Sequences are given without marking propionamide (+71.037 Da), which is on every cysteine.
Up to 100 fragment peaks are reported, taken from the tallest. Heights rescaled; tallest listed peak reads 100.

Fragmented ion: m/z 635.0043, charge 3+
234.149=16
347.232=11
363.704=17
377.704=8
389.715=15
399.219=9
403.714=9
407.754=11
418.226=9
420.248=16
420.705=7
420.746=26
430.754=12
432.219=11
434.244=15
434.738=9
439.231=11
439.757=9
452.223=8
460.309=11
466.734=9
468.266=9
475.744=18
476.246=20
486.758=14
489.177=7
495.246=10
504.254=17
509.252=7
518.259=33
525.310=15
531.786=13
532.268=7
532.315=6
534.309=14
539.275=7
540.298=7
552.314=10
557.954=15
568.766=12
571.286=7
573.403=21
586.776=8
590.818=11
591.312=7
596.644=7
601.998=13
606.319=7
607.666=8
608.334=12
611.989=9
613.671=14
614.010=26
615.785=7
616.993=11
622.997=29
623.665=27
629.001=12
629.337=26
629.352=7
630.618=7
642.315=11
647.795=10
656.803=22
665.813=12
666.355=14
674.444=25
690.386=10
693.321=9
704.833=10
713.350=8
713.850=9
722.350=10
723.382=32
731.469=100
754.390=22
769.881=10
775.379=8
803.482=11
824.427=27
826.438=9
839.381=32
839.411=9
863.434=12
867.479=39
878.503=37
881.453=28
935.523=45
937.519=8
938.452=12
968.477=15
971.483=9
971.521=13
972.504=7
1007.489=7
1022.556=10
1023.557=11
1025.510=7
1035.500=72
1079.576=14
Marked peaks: 234.149 y2, 347.232 y3, 403.714 b9-H2O++, 407.754 y8-CH4SO++, 430.754 y8-H2O++, 432.219 b10-H2O++, 439.231 b4, 439.757 y8++, 460.309 y4, 468.266 y9++, 475.744 b11-H2O++, 476.246 b11-H2O++ isotope, 504.254 b12-H2O++, 531.786 y11-NH3++, 534.309 b5-H2O, 540.298 y11++, 552.314 b5, 573.403 y5, 586.776 b13++, 590.818 y12++, 613.671 precursor-CH4SO+++, 614.010 precursor-CH4SO+++ isotope, 629.001 precursor-H2O+++, 629.337 precursor-NH3+++, 656.803 b15-H2O++, 665.813 b15++, 666.355 b7, 674.444 y6, 713.350 b16-H2O++, 713.850 b16-H2O++ isotope, 722.350 b16++, 723.382 b8, 731.469 y7, 769.881 b17-H2O++, 824.427 b9, 826.438 b18-H2O++, 863.434 b10-H2O, 878.503 y8, 881.453 b10, 935.523 y9, 968.477 b11, 1007.489 b12-H2O, 1022.556 y10, 1023.557 y10 isotope, 1025.510 b12, 1079.576 y11
Leading candidate: LTHSLGGGTGSGM[+15.9949]GTLLISK, probability 50%; else LTHSLGGGTGSGM[+15.9949]GTLLLSK, probability 50%
These differ only by I and L, which have the same mass.
Measured neutral mass: 1901.991 Da

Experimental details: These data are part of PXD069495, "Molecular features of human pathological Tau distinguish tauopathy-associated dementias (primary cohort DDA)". The analysed material came from Homo sapiens. Experimental condition: material: cerebral cortex; clinical group: chronic traumatic encephalopathy; extract: sarkosyl-insoluble fraction. The protein sample was treated with trypsin for digestion. Note that the instrument was timsTOF Pro.